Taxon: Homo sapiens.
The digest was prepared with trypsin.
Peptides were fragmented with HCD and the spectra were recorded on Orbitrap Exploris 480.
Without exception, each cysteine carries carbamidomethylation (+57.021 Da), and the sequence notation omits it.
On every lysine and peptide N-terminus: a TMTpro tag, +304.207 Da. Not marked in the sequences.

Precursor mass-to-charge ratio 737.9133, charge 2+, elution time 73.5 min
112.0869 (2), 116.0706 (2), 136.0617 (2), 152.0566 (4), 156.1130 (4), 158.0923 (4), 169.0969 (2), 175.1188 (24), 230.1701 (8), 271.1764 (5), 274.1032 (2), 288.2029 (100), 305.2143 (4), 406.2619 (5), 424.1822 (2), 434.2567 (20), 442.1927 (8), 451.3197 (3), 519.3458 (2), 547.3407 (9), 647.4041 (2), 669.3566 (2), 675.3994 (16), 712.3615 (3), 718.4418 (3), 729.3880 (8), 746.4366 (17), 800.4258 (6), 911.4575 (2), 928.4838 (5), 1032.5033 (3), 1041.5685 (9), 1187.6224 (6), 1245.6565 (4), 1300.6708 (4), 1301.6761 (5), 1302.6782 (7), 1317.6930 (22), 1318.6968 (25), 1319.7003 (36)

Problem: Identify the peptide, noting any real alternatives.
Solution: EIQAPASADIR - 99%

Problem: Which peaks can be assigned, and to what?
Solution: 112.0869 immonium R-NH3, 158.0923 y1-NH3, 169.0969 int(AP), 175.1188 y1, 271.1764 y2-NH3, 274.1032 int(SAD), 288.2029 y2, 305.2143 intact tag, 406.2619 a1, 434.2567 b1, 442.1927 int(PASAD), 519.3458 a2, 547.3407 b2, 647.4041 a3, 675.3994 b3, 712.3615 y7-NH3, 718.4418 a4, 729.3880 y7, 746.4366 b4, 800.4258 y8, 911.4575 y9-NH3, 928.4838 y9, 1041.5685 y10, 1187.6224 b9

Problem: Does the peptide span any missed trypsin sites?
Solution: No, none.

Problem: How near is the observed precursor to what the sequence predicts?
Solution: The expected m/z is 737.9129, making the error +0.6 ppm.